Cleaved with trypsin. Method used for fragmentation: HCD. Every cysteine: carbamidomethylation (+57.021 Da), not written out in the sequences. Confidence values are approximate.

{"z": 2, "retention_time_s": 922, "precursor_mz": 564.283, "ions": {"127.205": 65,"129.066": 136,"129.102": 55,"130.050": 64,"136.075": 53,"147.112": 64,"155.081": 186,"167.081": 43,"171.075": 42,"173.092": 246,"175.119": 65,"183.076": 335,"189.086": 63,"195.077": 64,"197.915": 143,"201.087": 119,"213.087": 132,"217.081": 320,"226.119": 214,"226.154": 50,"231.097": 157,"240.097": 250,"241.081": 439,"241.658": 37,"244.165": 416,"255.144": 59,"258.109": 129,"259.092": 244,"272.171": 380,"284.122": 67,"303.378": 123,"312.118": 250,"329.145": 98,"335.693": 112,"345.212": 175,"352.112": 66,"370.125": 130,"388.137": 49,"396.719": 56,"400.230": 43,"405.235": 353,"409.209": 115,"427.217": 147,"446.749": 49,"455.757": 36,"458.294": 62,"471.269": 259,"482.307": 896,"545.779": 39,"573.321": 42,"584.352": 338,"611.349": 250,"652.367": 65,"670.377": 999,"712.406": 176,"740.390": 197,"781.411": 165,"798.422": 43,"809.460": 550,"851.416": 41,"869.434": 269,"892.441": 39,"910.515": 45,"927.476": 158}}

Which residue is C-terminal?
Lysine, i.e. K.

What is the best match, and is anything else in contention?
EAEQPDLTPK - 0.99

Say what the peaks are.
y1-H2O 129.102
y1 147.112
a2 173.092
b2-H2O 183.076
b2 201.087
y2-H2O 226.154
y2 244.165
b3-H2O 312.118
internal-AEQ 329.145
y6++ 335.693
y3 345.212
internal-PDLT 427.217
y4 458.294
y5 573.321
y6-H2O 652.367
y6 670.377
y7-NH3 781.411
y7 798.422
y8 927.476